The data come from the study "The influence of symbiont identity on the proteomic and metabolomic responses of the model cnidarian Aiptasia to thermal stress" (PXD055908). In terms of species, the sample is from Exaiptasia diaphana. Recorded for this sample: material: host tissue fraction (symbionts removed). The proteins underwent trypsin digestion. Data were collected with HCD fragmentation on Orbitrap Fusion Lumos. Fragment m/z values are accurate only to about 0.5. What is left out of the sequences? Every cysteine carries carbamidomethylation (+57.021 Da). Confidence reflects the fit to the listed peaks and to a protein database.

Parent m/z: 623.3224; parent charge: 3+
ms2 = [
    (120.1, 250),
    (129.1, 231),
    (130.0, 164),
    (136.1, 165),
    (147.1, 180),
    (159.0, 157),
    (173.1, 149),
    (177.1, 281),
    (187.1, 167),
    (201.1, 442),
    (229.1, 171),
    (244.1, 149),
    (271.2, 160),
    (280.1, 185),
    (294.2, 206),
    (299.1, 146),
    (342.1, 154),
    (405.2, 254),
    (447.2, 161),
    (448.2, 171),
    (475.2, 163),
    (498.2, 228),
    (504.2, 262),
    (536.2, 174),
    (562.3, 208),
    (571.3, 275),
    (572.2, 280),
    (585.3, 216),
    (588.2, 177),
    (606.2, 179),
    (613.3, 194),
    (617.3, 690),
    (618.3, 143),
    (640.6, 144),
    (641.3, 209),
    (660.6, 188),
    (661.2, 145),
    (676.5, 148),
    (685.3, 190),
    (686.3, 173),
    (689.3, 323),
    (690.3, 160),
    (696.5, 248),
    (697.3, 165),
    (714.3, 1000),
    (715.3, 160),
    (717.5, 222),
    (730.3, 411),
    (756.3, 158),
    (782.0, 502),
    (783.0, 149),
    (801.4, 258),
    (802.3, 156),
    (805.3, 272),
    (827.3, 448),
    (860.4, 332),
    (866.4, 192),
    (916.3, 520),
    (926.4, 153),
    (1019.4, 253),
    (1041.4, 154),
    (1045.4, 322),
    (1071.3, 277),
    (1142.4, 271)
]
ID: EETVEPIKWALYDFK
Assignment confidence: 0.99
Modifications: none
Molecular formula: C89H130N18O26
Calculated monoisotopic mass: 1866.9404 Da
Matched intensity: 26%
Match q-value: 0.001
Protein match: Neurexin-4 (A0A913WRN9)
Taxon: Exaiptasia diaphana
Observed mass: 1866.945 Da
Ion assignments: 120.1 [imm. F] | 129.1 [y1-H2O] | 136.1 [imm. Y] | 147.1 [y1] | 159.0 [imm. W] | 294.2 [y2] | 342.1 [b3-H2O] | 536.2 [y8++] | 572.2 [y4] | 588.2 [b5] | 617.3 [precursor-H2O+++] | 641.3 [y10++] | 685.3 [y5 or b6] | 730.3 [b12++] | 756.3 [y6] | 805.3 [y13++] | 926.4 [b8]